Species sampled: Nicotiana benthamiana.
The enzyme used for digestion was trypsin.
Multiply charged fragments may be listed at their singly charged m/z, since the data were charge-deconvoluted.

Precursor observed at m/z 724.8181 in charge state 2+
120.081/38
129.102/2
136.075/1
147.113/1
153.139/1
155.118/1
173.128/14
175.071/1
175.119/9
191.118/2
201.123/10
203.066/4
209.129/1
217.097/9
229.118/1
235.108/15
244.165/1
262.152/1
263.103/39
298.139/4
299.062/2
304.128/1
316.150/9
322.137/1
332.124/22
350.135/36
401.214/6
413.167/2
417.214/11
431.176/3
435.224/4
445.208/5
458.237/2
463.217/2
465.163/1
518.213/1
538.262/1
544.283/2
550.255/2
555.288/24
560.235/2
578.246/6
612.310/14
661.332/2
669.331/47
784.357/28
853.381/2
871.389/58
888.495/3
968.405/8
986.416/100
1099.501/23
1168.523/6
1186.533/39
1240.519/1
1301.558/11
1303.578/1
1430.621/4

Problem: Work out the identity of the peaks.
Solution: y(10) 986.416, y(9) 871.389, y(7) 669.331, b(2) 263.103, y(12) 1186.533, F immonium 120.081, b(3) 350.135, y(8) 784.357, y(5) 555.288, y(11) 1099.501, b(3)-H2O 332.124, a(2) 235.108, internal SL-CO 173.128, y(6) 612.310, y(13) 1301.558, internal SL 201.123, internal DSL 316.150, y(1) 175.119, y(10)-H2O 968.405, y(12)-H2O 1168.523, b(5) 578.246, y(3) 401.214, b(4)-H2O 445.208, internal DS 203.066, a(4) 435.224, internal DSL-H2O 298.139, internal DSLD 431.176, y(4) 458.237, b(5)-H2O 560.235, y(11)++ 550.255, y(9)-H2O 853.381, b(4) 463.217, internal LD 229.118, a(3) 322.137, y(5)-NH3 538.262, internal DS-CO 175.071

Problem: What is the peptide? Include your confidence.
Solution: FDSLDSDGGPGPER (prob. 99%)

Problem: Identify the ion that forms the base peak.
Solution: The peak at m/z 986.416 is y(10): the last 10 residues (DSDGGPGPER), charge 1+.